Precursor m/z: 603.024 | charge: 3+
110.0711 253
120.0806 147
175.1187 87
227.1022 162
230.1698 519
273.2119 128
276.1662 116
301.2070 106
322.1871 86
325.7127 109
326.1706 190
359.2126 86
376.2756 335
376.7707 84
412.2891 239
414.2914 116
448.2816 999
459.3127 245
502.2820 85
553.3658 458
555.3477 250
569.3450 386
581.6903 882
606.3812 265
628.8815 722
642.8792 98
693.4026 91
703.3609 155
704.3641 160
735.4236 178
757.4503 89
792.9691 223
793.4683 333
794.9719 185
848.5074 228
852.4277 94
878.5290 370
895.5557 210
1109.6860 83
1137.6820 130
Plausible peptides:
  [TMT6plex]-ALRPLDIEFM[Oxidation]K[TMT6plex] 99%
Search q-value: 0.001 | Measured neutral mass: 1806.050 Da | Peptide ends: one end was not made by the enzyme | Order not shown by the fragments: R3-D6, I7-E8
Peaks accounted for: y1 (376.2756); b1 (301.2070); b2 (414.2914); b6 (895.5557); b6++ (448.2816); b8 (1137.6820); b8++ (569.3450); b9++ (642.8792); y2-CH4SO (459.3127); y3-CH4SO (606.3812); y4-CH4SO (735.4236); y5-CH4SO (848.5074); b3-NH3 (553.3658); b4-NH3++ (325.7127); b6-NH3 (878.5290); a1 (273.2119); a8 (1109.6860); precursor-CH4SO+++ (581.6903); int PLD (326.1706); imm F (120.0806); tag ion (230.1698)

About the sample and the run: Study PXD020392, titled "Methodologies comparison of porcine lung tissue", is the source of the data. The sample comes from Sus scrofa domesticus. Protease for the digest: trypsin. Fragment spectra were generated by HCD and measured on Orbitrap Fusion Lumos.